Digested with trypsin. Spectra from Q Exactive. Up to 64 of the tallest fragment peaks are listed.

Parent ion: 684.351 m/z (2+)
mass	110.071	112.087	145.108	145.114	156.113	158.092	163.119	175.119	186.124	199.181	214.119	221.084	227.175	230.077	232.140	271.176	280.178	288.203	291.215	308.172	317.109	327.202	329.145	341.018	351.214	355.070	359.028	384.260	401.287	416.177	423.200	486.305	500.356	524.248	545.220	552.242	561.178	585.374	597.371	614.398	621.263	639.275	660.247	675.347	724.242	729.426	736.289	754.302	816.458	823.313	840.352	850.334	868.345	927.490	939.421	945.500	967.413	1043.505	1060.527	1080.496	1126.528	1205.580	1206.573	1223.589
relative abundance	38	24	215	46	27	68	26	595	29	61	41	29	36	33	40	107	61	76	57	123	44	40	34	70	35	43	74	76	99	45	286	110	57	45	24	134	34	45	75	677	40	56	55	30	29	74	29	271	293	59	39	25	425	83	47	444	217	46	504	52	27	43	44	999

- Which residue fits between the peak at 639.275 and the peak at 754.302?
  Delta = 115.027; match: aspartate (D) (residue mass 115.027).

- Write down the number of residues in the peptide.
  Residue count: 10.

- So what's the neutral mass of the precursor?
  Result 1366.687 Da; calc: (m/z − 1.00728) × 2.

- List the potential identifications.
  - [iTRAQ4plex]-YDESDNVLIR 99%

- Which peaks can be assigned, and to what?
  112.087: imm(R-NH3)
145.108: whole tag
158.092: y1-NH3
175.119: y1
186.124: int(NV-CO)
199.181: int(LI-CO)
214.119: int(NV)
227.175: int(LI)
230.077: int(DN)
271.176: y2-NH3
280.178: a1
288.203: y2
308.172: b1
317.109: int(SDN)
327.202: int(NVL)
329.145: int(DNV)
384.260: y3-NH3
401.287: y3
416.177: int(SDNV)
423.200: b2
500.356: y4
524.248: a3
552.242: b3
597.371: y5-NH3
614.398: y5
621.263: b4-H2O
639.275: b4
675.347: prec-H2O++
729.426: y6
736.289: b5-H2O
754.302: b5
816.458: y7
840.352: a6
850.334: b6-H2O
868.345: b6
927.490: y8-H2O
939.421: a7
945.500: y8
967.413: b7
1043.505: y9-NH3
1060.527: y9
1080.496: b8